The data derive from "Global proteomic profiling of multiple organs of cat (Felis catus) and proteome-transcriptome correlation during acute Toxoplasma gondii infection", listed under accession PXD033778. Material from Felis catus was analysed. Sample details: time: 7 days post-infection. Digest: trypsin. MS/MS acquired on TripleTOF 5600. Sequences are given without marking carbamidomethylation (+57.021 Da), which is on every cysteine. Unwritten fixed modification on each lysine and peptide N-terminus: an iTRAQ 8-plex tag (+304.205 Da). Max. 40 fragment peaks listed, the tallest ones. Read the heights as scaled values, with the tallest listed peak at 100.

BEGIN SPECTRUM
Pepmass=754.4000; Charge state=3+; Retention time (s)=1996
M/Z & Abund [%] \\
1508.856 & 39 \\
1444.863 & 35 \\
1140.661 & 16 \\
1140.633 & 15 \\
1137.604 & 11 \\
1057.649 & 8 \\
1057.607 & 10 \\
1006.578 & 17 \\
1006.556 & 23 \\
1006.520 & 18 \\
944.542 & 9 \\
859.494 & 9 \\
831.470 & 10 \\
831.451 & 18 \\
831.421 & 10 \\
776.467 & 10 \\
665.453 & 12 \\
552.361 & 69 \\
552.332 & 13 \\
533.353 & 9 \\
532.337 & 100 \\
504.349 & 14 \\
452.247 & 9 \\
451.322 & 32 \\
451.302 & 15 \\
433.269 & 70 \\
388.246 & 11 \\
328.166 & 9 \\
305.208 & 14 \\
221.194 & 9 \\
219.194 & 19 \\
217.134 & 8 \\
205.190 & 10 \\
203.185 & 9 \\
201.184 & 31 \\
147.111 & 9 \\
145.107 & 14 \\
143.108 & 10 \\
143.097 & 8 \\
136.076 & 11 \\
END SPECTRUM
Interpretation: QVPFTEMSEENITK
Conf.: almost certain, 99%
Chemical formula: C85[13C]14H161N23[15N]2O32S | Calculated monoisotopic mass: 2260.1871 Da | Mass error: -3.9 ppm | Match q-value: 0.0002 | Organism: Felis catus | Measured neutral mass: 2260.178 Da | Order not fixed by the main ion series: P3-F4, T5-E6, S8-N11
Identified fragments: 433.269 -> b1; 451.322 -> y1; 504.349 -> a2; 532.337 -> b2; 552.361 -> y2; 665.453 -> y3; 776.467 -> b4; 859.494 -> b5-H2O; 1006.556 -> b6; 1137.604 -> b7